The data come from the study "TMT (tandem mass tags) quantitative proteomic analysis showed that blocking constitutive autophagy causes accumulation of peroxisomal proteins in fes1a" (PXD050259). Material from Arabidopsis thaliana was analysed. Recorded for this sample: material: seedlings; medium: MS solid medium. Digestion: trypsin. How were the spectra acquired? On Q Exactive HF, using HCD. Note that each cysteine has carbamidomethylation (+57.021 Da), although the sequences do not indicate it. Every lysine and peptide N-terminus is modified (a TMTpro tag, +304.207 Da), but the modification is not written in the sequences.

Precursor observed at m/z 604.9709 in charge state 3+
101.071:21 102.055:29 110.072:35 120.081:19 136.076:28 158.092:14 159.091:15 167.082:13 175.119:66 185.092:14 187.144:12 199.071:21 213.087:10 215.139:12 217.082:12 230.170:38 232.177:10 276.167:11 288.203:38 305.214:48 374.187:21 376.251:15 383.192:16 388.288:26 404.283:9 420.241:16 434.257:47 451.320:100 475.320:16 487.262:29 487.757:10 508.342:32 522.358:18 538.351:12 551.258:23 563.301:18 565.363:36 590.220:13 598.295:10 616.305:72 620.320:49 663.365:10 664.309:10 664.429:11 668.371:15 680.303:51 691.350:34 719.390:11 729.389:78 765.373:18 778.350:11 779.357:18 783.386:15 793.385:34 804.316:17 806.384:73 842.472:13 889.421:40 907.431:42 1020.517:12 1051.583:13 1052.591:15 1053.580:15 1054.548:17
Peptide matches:
* EEGADTLIEQM[Oxidation]TR [0.99]
Intensity explained: 47%
Backbone bonds with an ion: 10 of 12
Order not fixed by the main ion series: A4-D5, Q10-M11
Annotated peaks:
101.071 21 immonium Q
102.055 29 immonium E
110.072 35 ?
120.081 19 ?
136.076 28 ?
158.092 14 y1-NH3
159.091 15 ?
167.082 13 ?
175.119 66 y1
185.092 14 ?
187.144 12 ?
199.071 21 ?
213.087 10 ?
215.139 12 ?
217.082 12 ?
230.170 38 ?
232.177 10 ?
276.167 11 y2
288.203 38 ?
305.214 48 tag ion
374.187 21 ?
376.251 15 ?
383.192 16 ?
388.288 26 ?
404.283 9 ?
420.241 16 ?
434.257 47 b1
451.320 100 ?
475.320 16 ?
487.262 29 y4-CH4SO
487.757 10 ?
508.342 32 ?
522.358 18 ?
538.351 12 ?
551.258 23 y4
563.301 18 b2
565.363 36 ?
590.220 13 ?
598.295 10 ?
616.305 72 y5-CH4SO
620.320 49 b3
663.365 10 ?
664.309 10 ?
664.429 11 ?
668.371 15 ?
680.303 51 y5
691.350 34 ?
719.390 11 ?
729.389 78 y6-CH4SO
765.373 18 ?
778.350 11 ?
779.357 18 ?
783.386 15 ?
793.385 34 y6
804.316 17 ?
806.384 73 b5
842.472 13 y7-CH4SO
889.421 40 b6-H2O
907.431 42 b6
1020.517 12 b7
1051.583 13 ?
1052.591 15 ?
1053.580 15 ?
1054.548 17 ?